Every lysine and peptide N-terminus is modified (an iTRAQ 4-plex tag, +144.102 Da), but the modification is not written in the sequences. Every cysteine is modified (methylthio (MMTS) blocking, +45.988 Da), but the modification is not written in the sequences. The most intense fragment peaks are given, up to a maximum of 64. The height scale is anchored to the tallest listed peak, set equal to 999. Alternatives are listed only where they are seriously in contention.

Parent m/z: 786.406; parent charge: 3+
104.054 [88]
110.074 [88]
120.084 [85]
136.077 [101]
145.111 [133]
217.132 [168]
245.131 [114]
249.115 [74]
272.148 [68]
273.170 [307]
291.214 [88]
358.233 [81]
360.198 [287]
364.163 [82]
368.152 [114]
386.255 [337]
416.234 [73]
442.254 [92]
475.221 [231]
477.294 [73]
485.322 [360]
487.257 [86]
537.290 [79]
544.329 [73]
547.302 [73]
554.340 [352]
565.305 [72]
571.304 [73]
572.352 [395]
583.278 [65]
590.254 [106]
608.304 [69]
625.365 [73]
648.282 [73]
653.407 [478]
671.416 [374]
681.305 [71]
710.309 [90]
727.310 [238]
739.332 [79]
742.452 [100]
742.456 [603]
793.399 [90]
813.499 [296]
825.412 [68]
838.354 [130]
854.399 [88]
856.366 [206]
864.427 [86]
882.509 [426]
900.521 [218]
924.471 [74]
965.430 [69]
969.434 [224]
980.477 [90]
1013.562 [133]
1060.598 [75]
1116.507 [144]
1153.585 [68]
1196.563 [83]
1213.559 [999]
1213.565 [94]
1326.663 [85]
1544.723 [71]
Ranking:
#1 QIVSVAASMIPFLEHDDANR, secure
Mods: only the fixed ones
Elemental formula: C100[13C]3H165N28[15N]O32S
Monoisotopic mass: 2356.1967 Da
Matched intensity: 72%
Bonds covered: 17 of 19
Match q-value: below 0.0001
Organism: Acidithiobacillus ferrooxidans
Residues whose order the peaks leave open: A18-R20
Peak assignments: 104.05 (imm(M)), 110.07 (imm(H)), 145.11 (intact tag), 245.13 (internal MI), 273.17 (b1), 360.20 (y3), 364.16 (y6^2+), 386.26 (b2), 475.22 (y4), 485.32 (b3), 487.26 (internal PFLE), 554.34 (b4-H2O), 572.35 (b4), 590.25 (y5), 653.41 (b5-H2O), 671.42 (b5), 727.31 (y6), 742.46 (b6), 813.50 (b7), 838.35 (y7-H2O), 856.37 (y7), 882.51 (b8-H2O), 900.52 (b8), 969.43 (y8), 1013.56 (b9-H2O), 1116.51 (y9), 1213.56 (y10), 1326.66 (y11), 1544.72 (y13)

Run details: Sample organism: Acidithiobacillus ferrooxidans ATCC 53993. Conditions of this sample: strain: ATCC 53993; material: cells; itraq mix: control (114), adapted to 100 mM CdSO4 (115), 60 min shock in 75 mM CdSO4 (116). Cleavage enzyme: trypsin. Source instrument: TripleTOF 5600.